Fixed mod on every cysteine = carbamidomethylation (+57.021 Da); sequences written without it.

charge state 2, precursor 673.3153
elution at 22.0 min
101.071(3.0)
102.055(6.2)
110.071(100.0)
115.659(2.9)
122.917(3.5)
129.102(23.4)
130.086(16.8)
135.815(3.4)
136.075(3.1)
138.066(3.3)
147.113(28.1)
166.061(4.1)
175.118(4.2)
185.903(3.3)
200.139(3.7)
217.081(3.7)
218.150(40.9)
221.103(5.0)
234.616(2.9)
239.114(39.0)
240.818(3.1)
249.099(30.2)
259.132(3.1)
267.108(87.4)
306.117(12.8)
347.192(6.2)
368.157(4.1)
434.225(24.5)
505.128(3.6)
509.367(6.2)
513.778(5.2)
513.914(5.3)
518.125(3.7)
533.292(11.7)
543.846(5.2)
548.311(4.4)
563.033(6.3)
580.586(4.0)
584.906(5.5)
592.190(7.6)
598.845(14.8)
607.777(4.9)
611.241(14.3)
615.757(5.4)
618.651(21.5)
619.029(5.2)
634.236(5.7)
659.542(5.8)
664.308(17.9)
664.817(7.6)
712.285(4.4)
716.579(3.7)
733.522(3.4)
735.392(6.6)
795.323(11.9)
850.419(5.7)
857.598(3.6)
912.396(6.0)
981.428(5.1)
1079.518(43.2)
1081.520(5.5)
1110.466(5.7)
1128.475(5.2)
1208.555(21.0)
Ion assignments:
- 147.113: y1
- 218.150: y2
- 347.192: y3
- 434.225: y4
- 533.292: y5
- 735.392: y7
- 850.419: y8
- 1079.518: y10
- 1208.555: y11
- 267.108: b2
- 368.157: b3
- 611.241: b5
- 712.285: b6
- 912.396: b8
- 1128.475: b10
- 129.102: y1-H2O
- 130.086: y1-NH3
- 200.139: y2-H2O
- 249.099: b2-H2O
- 795.323: b7-H2O
- 981.428: b9-H2O
- 1110.466: b10-H2O
- 239.114: a2
- 664.308: precursor-H2O^2
- 217.081: internal-DT
- 101.071: imm Q
- 102.055: imm E
- 110.071: imm H
Proposed peptide: HETQDTTVSEAK
Posterior probability: 0.99
PTMs: none
Calculated mass: 1344.6157 Da
Precursor mass error: +0.2 ppm
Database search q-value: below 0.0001
Protein's organism: Mus musculus
Precursor neutral mass: 1344.616 Da
Order taken from the database: none

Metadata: Taxon: Mus musculus. Proteins were digested with trypsin. The peptides were measured on Q Exactive Plus.